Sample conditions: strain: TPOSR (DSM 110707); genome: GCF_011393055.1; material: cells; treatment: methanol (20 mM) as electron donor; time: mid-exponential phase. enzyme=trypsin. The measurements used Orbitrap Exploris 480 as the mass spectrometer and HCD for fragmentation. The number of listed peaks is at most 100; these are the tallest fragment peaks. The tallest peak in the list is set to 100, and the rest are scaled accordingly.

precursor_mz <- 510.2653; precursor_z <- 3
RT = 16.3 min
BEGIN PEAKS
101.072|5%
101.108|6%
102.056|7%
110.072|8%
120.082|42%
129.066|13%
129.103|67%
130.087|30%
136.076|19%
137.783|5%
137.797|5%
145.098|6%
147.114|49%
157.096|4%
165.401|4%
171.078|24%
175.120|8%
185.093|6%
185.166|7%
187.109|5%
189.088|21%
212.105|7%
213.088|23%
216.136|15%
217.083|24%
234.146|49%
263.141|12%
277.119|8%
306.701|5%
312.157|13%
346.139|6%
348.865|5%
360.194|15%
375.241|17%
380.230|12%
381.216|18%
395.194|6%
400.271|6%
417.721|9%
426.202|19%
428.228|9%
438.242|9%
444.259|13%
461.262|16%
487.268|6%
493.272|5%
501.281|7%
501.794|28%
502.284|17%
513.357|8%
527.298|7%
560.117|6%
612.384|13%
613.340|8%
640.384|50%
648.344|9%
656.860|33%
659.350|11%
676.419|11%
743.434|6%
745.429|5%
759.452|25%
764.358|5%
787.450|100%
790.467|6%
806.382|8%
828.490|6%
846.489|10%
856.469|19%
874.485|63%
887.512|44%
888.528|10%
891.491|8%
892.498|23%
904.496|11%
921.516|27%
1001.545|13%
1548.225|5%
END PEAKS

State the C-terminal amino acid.
Lysine, written K.

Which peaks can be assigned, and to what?
147.114 y1 +K
400.271 y3 +RP
513.357 y4 +I
676.419 y5 +Y
790.467 y6 +N
887.512 y7 +P
444.259 y7^2+
1001.545 y8 +N
501.281 y8^2+
656.860 y11^2+ +PDV
438.242 y11^3+
217.083 b2 +TD
129.103 y1-H2O
130.087 y1-NH3
648.344 y11-NH3^2+
189.088 a2
312.157 PDV internal
426.202 PDVN internal
101.108 Imm-K
136.076 Imm-Y

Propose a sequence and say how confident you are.
TDPDVNPNYIRPK
ID confidence: very strong, 99%